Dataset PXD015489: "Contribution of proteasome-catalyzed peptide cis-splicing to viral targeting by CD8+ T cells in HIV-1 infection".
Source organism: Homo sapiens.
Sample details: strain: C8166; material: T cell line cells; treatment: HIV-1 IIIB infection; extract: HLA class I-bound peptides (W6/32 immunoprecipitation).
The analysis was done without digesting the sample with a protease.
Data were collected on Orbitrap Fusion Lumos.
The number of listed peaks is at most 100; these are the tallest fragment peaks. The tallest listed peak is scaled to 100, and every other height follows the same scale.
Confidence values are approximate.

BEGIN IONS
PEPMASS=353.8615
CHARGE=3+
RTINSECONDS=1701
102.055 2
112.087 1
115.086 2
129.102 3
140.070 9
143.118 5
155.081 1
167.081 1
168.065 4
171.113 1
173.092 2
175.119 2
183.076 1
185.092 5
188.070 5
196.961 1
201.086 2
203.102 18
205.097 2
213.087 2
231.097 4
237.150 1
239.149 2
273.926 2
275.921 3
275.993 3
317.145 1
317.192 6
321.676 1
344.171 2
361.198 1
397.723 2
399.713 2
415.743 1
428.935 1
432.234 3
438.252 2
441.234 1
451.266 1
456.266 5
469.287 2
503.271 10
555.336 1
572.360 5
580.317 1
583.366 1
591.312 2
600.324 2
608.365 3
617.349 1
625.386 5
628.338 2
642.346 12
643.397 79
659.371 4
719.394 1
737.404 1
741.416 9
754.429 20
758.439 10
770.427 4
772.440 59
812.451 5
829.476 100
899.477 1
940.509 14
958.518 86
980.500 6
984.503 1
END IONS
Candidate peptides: {"TEAVRAARW": "firm, 99%"}
Calculated mass: 1058.5621 Da
Precursor error: +0.5 ppm
Intensity explained: 53%
Protein: WD repeat-containing protein 25 (WDR25, Q64LD2)
Observed mass: 1058.563 Da
Stretches of unproven order: none
Peak assignments:
- y1, 205.097
- y2, 361.198
- y3, 432.234
- y4, 503.271
- y5, 659.371
- y6, 758.439
- y7, 829.476
- y8, 958.518
- b2, 231.097
- b6, 628.338
- y2-17, 344.171
- y5-17, 642.346
- y5-17^2+, 321.676
- y6-17, 741.416
- y7-17, 812.451
- y8-18, 940.509
- b2-18, 213.087
- a2, 203.102
- internal AV-28, 143.118
- internal AV, 171.113
- internal EA-28, 173.092
- internal EA-18, 183.076
- internal EA, 201.086
- imm. E, 102.055
- imm. R-17, 112.087